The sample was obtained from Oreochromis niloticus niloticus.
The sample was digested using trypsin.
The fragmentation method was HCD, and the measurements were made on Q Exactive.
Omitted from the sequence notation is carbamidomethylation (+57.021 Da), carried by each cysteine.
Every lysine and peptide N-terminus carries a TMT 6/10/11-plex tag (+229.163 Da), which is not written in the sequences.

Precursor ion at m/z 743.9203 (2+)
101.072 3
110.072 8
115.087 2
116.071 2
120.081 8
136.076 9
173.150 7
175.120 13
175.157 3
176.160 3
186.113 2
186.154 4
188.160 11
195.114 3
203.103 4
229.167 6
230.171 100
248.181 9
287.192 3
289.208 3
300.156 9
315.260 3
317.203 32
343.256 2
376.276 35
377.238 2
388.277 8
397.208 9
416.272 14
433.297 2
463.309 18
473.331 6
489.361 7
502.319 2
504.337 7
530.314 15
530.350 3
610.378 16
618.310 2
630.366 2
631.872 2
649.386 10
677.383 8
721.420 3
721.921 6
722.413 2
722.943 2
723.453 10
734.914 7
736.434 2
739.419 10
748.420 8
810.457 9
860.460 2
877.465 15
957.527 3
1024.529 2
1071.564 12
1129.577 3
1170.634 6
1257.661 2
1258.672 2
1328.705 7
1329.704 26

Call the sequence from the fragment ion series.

Neutral mass 1485.826 Da (precursor m/z 743.9203, 2+).

For the y series, read from the C-terminus and start from water plus a proton (19.018):
y1 376.276: +357.258 = K(+229.16)
y2 463.309: +87.033 = S
y3 610.378: +147.069 = F
y4 739.419: +129.041 = E
y5 810.457: +71.038 = A
y6 957.527: +147.070 = F
y7 1071.564: +114.037 = N
y8 1170.634: +99.070 = V
What is left from the last y ion to MH+: 316.20 = S with the terminal +229.16

b ladder as read from the N-terminus, with a proton (1.007) as the base:
b1 317.203: +316.196 = S with the terminal +229.16
b2 416.272: +99.069 = V
b3 530.314: +114.042 = N
b4 677.383: +147.069 = F
b5 748.420: +71.037 = A
b6 877.465: +129.045 = E
b7 1024.529: +147.064 = F
Subtracting water and the last b ion from MH+: 444.29 = a mass that would fit K(+229.16) + S

We match the spectrum to SVNFAEFSK, calculated mass 1485.823 Da.

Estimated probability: 99%
What each peak is: 120.081 Imm-F; 230.171 intact tag; 289.208 a1; 317.203 b1; 376.276 y1; 388.277 a2; 416.272 b2; 463.309 y2; 502.319 a3; 530.314 b3; 610.378 y3; 649.386 a4; 677.383 b4; 734.914 precursor-H2O++; 739.419 y4; 748.420 b5; 810.457 y5; 877.465 b6; 957.527 y6; 1024.529 b7; 1071.564 y7; 1170.634 y8